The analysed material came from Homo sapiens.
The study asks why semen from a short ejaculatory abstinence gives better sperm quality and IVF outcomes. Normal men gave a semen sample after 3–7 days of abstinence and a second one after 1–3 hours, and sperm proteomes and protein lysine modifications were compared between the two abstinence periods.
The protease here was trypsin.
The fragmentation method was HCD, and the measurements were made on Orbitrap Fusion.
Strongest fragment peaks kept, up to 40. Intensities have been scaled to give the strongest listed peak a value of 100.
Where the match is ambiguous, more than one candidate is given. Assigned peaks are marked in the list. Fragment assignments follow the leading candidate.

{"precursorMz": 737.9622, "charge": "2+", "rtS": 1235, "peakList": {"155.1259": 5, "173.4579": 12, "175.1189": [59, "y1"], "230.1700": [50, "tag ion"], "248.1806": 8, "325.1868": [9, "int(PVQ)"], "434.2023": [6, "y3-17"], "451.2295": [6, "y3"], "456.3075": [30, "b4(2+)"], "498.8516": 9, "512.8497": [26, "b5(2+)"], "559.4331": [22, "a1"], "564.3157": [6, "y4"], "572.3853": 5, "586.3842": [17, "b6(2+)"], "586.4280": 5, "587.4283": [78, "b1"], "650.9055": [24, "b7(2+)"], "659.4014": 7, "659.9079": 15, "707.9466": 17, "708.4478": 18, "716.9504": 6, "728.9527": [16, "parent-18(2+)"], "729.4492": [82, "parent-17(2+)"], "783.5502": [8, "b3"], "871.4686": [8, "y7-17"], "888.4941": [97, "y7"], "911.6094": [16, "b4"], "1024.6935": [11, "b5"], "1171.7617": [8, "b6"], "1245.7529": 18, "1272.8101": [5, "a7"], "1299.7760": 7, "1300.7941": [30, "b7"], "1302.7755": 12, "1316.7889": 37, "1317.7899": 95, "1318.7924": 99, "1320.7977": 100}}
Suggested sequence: (tmt)-K(tmt)PVQIFER
Conf.: 0.99
Mods: a TMT 6/10/11-plex tag on the N-terminus and a TMT 6/10/11-plex tag on K1
Formula: C63[13C]8H117N15[15N]2O16
Calculated mass: 1473.9073 Da
Mass error: +1.7 ppm
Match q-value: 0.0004
Protein match: Deoxyguanosine kinase, mitochondrial (DGUOK, Q16854)
Location: 135-142
Protein's organism: Homo sapiens
Order not shown by the fragments: P2-V3